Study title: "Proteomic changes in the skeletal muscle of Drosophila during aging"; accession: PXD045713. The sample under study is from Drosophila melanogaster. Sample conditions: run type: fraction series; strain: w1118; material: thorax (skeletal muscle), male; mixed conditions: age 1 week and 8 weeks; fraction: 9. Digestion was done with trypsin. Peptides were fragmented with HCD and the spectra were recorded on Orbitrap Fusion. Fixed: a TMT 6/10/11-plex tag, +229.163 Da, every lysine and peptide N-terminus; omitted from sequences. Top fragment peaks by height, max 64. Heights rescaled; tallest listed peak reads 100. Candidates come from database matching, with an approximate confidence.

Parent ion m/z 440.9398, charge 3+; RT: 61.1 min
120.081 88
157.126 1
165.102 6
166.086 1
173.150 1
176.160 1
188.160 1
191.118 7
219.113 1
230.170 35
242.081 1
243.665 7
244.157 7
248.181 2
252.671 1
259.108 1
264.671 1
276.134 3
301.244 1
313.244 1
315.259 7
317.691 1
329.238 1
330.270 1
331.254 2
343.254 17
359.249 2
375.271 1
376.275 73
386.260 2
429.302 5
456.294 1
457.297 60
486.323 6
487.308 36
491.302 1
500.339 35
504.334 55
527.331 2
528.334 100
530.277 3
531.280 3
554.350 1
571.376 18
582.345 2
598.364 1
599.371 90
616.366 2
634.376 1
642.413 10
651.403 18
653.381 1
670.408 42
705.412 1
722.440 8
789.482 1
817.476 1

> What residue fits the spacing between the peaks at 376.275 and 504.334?
Spacing 128.059 -> glutamine (Q), residue mass 128.059.

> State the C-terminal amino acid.
The residue is lysine (K).

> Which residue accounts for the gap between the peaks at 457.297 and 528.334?
The residue mass of alanine (A) is 71.037, which matches the gap of 71.037.

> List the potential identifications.
LNAAAFQK
Est. probability: 99%

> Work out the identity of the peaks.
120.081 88 imm. F
157.126 1 ?
165.102 6 ?
166.086 1 ?
173.150 1 ?
176.160 1 ?
188.160 1 ?
191.118 7 int. AF-CO
219.113 1 int. AF
230.170 35 whole tag
242.081 1 ?
243.665 7 ?
244.157 7 y2-NH3++
248.181 2 ?
252.671 1 y2++
259.108 1 ?
264.671 1 ?
276.134 3 int. FQ
301.244 1 ?
313.244 1 ?
315.259 7 a1+
317.691 1 y3-NH3++
329.238 1 ?
330.270 1 ?
331.254 2 ?
343.254 17 b1+
359.249 2 y1-NH3+
375.271 1 ?
376.275 73 y1+
386.260 2 ?
429.302 5 a2+
456.294 1 ?
457.297 60 b2+
486.323 6 y2-H2O+
487.308 36 y2-NH3+
491.302 1 ?
500.339 35 a3+
504.334 55 y2+
527.331 2 ?
528.334 100 b3+
530.277 3 ?
531.280 3 ?
554.350 1 ?
571.376 18 a4+
582.345 2 b4-NH3+
598.364 1 ?
599.371 90 b4+
616.366 2 ?
634.376 1 y3-NH3+
642.413 10 a5+
651.403 18 y3+
653.381 1 b5-NH3+
670.408 42 b5+
705.412 1 y4-NH3+
722.440 8 y4+
789.482 1 a6+
817.476 1 b6+

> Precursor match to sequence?
We calculate m/z 440.9395, so the error is +0.6 ppm.

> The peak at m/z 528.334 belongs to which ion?
m/z 528.334 is due to b3+, that is, the first 3 residues (LNA), charge 1+.

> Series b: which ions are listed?
b1, b2, b3, b4, b5 and b6.